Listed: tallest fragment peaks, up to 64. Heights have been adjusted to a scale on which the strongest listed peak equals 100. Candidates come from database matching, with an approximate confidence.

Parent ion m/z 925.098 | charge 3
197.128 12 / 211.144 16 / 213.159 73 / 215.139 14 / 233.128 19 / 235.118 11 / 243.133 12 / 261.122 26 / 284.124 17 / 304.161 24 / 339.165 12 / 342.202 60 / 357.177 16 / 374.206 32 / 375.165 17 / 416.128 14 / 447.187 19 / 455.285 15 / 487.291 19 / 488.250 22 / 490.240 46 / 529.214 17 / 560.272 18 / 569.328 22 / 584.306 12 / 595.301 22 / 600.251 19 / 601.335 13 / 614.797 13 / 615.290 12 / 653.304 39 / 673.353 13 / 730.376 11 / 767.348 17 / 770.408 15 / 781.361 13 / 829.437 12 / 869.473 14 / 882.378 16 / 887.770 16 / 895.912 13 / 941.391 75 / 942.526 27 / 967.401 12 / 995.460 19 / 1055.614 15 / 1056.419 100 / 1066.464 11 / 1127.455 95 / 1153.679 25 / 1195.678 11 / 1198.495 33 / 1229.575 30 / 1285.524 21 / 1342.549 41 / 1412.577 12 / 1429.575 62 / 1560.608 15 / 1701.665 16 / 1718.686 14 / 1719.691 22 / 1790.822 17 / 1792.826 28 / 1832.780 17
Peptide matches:
#1 VIEINPYLLGTMSGSAADC[Carbamidomethyl]QYWER - fairly high
Molecular formula: C122H185N31O39S2
Calculated mass: 2772.2887 Da
Bonds covered: 19 of 23
Neutral mass: 2772.272 Da
Stretches of unproven order: V1-I2, P6-Y7, G10-T11, E23-R24
Labelled peaks: 213.159 (b2), 215.139 (int IE-CO), 233.128 (int PY-CO), 243.133 (int IE), 261.122 (int PY), 304.161 (y2), 339.165 (int EIN-H2O), 342.202 (b3), 357.177 (int EIN), 374.206 (int PYL), 375.165 (int NPY), 455.285 (b4), 487.291 (int PYLL), 488.250 (int INPY), 490.240 (y3), 569.328 (b5), 653.304 (y4), 781.361 (y5), 829.437 (b7), 941.391 (y6), 942.526 (b8), 1055.614 (b9), 1056.419 (y7), 1127.455 (y8), 1195.678 (b11-H2O), 1198.495 (y9), 1285.524 (y10), 1342.549 (y11), 1429.575 (y12), 1560.608 (y13), 1701.665 (y15-NH3), 1718.686 (y15), 1719.691 (y15 iso1)

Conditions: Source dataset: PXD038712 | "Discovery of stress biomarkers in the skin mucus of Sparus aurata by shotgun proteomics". Biological source: Sparus aurata. Digestion was done with trypsin. Source instrument: Q Exactive.